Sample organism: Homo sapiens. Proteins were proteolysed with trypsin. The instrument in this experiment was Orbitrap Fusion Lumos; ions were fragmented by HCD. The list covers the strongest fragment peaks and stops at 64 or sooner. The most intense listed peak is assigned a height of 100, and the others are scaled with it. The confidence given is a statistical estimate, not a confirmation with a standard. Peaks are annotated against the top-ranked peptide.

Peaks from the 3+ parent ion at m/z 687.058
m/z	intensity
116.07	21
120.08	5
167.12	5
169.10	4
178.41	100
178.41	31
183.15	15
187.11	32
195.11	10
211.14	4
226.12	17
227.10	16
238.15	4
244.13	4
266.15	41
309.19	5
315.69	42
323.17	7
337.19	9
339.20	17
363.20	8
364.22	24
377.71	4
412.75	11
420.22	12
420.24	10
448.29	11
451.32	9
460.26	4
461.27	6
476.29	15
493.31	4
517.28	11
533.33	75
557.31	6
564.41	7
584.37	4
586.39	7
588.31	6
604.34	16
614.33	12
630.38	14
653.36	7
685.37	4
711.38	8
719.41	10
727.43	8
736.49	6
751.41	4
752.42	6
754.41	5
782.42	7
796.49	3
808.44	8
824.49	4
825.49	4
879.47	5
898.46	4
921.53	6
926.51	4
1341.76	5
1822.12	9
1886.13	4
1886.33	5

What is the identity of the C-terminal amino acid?
Proline, i.e. P.

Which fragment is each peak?
ion	m/z
y1	116.07
y2	244.13
y7	719.41
b1	420.24
b2	533.33
b3	630.38
b4	727.43
b5	824.49
b6	921.53
y2-H2O	226.12
y2-NH3	227.10
y3-H2O	339.20
a5	796.49
internal-PPA	266.15
internal-PPQ	323.17
internal-PPAP	363.20
internal-PPPQ	420.22
internal-PPAPI	476.29
internal-PPPPQ	517.28
internal-PPQPPA	588.31
internal-PPAPIQ	604.34
internal-PPPPPQ	614.33
b5+i	825.49

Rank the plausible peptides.
[+304.2071]-DLPPPPPPPQPPAPIQP
Estimated confidence: 0.99

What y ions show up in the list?
y1, y2 and y7.